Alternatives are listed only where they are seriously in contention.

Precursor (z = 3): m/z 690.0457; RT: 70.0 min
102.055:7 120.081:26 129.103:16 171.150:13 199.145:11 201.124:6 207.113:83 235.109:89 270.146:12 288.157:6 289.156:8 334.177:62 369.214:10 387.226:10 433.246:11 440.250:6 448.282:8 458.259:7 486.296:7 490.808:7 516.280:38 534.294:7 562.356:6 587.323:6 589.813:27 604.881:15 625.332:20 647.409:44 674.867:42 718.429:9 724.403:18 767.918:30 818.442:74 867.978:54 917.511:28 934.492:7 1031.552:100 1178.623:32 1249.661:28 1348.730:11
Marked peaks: 120.081: imm. F; 171.150: internal-VV-CO; 199.145: internal-VV; 201.124: internal-VT; 207.113: a2; 235.109: b2; 270.146: internal-VTS-H2O; 288.157: internal-VTS; 334.177: b3; 387.226: internal-VVTS; 433.246: b4; 516.280: y9(2+); 534.294: b5; 589.813: y10(2+); 625.332: y11(2+); 674.867: y12(2+); 718.429: y6; 724.403: y13(2+); 767.918: y14(2+); 818.442: y15(2+); 867.978: y16(2+); 917.511: y17(2+); 934.492: y8; 1031.552: y9; 1178.623: y10; 1249.661: y11; 1348.730: y12
Shortlist:
1) SFVVTSVVAFPTDSKTVQR (prob. 99%)
Mods: none | Formula: C93H150N24O29 | Calculated mass: 2067.1001 Da | Mass error: +7.4 ppm | Share of listed intensity explained: 85% | Protein: Suppressor of tumorigenicity 14 protein (ST14, Q9Y5Y6) | Location: 190-208 | Taxon: Homo sapiens

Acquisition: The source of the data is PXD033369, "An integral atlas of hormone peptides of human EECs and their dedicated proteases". Derived from Homo sapiens. Experimental condition: genotype: wild type. Data were acquired on peptides that had not been treated with a protease. Mass spectrometer: Orbitrap Exploris 480.